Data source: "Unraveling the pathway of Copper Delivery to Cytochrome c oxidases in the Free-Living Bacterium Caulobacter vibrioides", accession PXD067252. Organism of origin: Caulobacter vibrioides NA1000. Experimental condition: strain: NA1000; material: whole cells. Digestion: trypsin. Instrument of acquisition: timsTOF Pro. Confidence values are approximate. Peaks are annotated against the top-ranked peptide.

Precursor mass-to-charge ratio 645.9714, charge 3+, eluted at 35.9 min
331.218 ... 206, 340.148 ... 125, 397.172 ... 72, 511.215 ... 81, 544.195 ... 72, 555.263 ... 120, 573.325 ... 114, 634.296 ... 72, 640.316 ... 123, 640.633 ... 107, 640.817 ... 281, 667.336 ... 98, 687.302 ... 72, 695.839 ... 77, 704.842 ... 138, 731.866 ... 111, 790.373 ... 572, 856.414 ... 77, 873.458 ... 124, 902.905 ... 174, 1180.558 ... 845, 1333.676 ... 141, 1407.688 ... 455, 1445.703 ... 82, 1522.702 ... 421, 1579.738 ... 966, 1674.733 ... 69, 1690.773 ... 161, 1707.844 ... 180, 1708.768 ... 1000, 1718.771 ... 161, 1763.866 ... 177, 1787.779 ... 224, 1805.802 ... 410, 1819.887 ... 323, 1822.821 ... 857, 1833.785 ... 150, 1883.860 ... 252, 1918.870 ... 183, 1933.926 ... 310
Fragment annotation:
| m/z | ion |
|---|---|
| 1708.768 | y(14) |
| 1579.738 | y(13) |
| 1822.821 | y(15) |
| 1180.558 | y(9) |
| 790.373 | y(13)(2+) |
| 1407.688 | y(11) |
| 1522.702 | y(12) |
| 1805.802 | y(15)-NH3 |
| 331.218 | y(2) |
| 902.905 | y(15)-H2O(2+) |
| 1690.773 | y(14)-H2O |
| 340.148 | b(3)-NH3 |
| 640.316 | y(10)(2+) |
| 555.263 | y(8)(2+) |
| 511.215 | b(5)-H2O |
| 695.839 | y(11)-NH3(2+) |
| 687.302 | y(5)-NH3 |
| 397.172 | b(4)-NH3 |
Proposed peptide: LNEGDQVAYELEEDRR
Estimated confidence: 99%
Mass error: -2.4 ppm
Protein: Cold shock protein (cspC, D9HP82)